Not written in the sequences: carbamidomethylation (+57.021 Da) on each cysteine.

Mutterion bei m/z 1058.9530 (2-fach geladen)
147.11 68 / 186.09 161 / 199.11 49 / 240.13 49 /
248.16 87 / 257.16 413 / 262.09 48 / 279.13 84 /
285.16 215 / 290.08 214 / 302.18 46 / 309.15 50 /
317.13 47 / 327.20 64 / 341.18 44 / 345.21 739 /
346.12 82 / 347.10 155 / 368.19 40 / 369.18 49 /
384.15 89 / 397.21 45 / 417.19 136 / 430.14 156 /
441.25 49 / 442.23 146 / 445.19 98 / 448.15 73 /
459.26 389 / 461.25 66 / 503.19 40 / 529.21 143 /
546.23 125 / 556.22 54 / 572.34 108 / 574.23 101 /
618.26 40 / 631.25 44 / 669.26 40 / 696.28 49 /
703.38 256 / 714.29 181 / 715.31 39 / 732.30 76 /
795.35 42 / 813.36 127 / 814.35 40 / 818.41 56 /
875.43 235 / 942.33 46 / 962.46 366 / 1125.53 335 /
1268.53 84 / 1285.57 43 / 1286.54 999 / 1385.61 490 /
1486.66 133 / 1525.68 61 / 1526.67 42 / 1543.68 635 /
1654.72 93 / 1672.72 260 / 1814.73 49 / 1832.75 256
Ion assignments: no assignments
Assignment: no reliable match

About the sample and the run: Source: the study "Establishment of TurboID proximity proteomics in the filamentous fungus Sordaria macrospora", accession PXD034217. Sampled organism(s): Sordaria macrospora. Conditions of this sample: material: mycelium; medium: Sordaria Westergaard's medium with 50 nM biotin and 40 mg/L arginine; time: 4 days growth; treatment: biotin boost 10 µM, 30 min; extract: biotin affinity purification (Strep-Tactin). Proteins were cut into peptides with trypsin. Instrument | Q Exactive HF. Processing: isotope clusters collapsed and converted to charge 1; other peaks left as measured.